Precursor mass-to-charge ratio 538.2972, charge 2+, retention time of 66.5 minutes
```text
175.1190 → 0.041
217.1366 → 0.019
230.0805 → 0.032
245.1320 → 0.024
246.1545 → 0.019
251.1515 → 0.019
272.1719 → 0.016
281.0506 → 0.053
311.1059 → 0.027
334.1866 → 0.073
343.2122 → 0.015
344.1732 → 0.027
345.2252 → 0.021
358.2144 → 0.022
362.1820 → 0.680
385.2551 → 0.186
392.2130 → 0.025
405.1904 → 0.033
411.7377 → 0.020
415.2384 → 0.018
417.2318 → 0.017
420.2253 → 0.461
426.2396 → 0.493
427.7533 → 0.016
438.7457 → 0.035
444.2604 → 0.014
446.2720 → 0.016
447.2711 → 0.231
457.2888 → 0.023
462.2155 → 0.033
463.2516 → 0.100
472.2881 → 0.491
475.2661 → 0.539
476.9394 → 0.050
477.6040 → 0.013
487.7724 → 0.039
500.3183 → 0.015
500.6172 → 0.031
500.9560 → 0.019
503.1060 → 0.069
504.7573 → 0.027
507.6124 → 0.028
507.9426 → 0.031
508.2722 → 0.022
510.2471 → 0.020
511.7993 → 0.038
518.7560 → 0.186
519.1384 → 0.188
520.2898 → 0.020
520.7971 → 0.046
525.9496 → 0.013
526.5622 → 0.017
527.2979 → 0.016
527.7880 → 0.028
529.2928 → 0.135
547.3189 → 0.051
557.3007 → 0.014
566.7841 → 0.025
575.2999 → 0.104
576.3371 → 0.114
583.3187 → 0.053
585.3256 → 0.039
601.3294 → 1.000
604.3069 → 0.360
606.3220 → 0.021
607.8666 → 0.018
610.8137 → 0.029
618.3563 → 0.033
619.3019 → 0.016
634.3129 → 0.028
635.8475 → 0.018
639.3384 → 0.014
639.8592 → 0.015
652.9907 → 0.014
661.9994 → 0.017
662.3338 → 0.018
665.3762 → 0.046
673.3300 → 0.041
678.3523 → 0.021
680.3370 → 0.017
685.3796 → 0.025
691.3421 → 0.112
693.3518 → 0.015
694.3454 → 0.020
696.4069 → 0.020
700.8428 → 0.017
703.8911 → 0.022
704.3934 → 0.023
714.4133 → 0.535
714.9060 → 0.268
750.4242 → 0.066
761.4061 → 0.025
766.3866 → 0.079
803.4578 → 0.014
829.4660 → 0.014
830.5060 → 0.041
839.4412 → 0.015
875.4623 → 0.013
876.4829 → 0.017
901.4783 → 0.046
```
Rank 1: [Gln->pyro-Glu]-QIHIESPLR (99%)
Molecular formula: C48H78N14O14 | Error: -2.2 ppm | Intensity explained: 61% | Cleavages seen: 6 of 8 | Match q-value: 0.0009 | Neutral mass: 1074.580 Da
Peak identities:
175.1190	y1
251.1515	internal IH
334.1866	a3
344.1732	b3-H2O
362.1820	b3
385.2551	y3
417.2318	y7-H2O²⁺
426.2396	y7²⁺
447.2711	a4
472.2881	y4
475.2661	b4
529.2928	prec-H2O²⁺
583.3187	y5-H2O
601.3294	y5
604.3069	b5
673.3300	b6-H2O
691.3421	b6
696.4069	y6-H2O
714.4133	y6
901.4783	b8

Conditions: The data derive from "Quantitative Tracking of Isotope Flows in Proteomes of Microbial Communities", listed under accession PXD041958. Sample details: organism: acid mine drainage microbial community; material: biofilm; time: time point 0; setting: laboratory bioreactor, 40 °C, aerobic. The proteins were cleaved with trypsin. Fragmentation was carried out by CID, with LTQ Orbitrap Velos as the instrument.